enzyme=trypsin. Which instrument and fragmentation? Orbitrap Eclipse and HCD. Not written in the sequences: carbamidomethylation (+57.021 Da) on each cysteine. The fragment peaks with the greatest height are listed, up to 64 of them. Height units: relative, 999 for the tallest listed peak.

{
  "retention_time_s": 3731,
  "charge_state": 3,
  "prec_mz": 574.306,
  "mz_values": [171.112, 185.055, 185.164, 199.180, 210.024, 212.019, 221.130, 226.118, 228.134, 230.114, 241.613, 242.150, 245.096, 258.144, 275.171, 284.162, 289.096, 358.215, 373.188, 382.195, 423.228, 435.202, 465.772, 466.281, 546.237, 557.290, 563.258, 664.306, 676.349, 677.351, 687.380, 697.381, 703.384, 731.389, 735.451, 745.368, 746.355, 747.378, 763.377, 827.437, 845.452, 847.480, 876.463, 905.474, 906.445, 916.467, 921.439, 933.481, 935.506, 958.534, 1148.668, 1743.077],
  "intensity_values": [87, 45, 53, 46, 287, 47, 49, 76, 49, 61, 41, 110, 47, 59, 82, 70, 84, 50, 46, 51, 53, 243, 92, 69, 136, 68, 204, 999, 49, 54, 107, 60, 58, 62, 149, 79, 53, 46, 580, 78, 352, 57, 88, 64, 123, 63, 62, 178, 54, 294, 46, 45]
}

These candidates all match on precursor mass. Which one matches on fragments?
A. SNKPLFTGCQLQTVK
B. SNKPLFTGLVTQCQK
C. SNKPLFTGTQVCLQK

B; SNKPLFTGLVTQCQK. Counting the matched b and y ions gives 5 for A, 12 for B and 6 for C.

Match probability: 99%
Peak annotations:
mz,ion
171.112,GL internal
185.055,b2-NH3
230.114,TQ internal
258.144,y2-NH3
275.171,y2
289.096,QC internal
358.215,PLF internal
373.188,y6-H2O++
382.195,y6++
423.228,b8++
435.202,y3
546.237,y4-NH3
563.258,y4
664.306,y5
687.380,b6
745.368,y6-H2O
746.355,y6-NH3
763.377,y6
827.437,b8-H2O
845.452,b8
876.463,y7
933.481,y8
958.534,b9